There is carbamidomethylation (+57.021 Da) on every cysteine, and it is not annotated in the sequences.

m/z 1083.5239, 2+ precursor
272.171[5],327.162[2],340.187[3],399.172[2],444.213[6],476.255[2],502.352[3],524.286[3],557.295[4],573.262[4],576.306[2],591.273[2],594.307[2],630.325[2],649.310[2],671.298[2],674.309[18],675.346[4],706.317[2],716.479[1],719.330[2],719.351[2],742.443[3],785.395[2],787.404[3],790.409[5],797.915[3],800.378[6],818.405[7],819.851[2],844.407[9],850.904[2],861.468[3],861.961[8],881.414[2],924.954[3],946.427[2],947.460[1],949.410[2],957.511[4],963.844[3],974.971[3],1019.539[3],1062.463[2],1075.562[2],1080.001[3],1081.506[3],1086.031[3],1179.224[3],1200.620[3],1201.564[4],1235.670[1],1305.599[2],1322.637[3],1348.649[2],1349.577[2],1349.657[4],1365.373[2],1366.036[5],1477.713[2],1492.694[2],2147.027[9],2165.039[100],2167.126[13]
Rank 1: FAVDASNLFN[Deamidated]EIGLTEGDPR
P(correct): 95%
Could also be: none
Elemental formula: C95H144N24O34
Precursor error: +2.6 ppm
Backbone bonds with an ion: 10 of 19
Neutral mass: 2165.033 Da
Stretches of unproven order: F1-S6, N7-L8, N10-E11, G17-D18, P19-R20
Interpreted peaks:
272.171,y2
444.213,y4
573.262,y5
591.273,b6
674.309,y6
787.404,y7
790.409,a8
800.378,b8-H2O
818.405,b8
844.407,y8
947.460,b9-H2O
957.511,y9
1201.564,y11
1305.599,b12-NH3
1322.637,b12
1348.649,y12

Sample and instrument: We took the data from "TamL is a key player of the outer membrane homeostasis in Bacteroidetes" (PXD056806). Species: Flavobacterium johnsoniae. Experimental condition: medium: CYE medium. The protease here was trypsin. The peptides were measured on timsTOF Pro.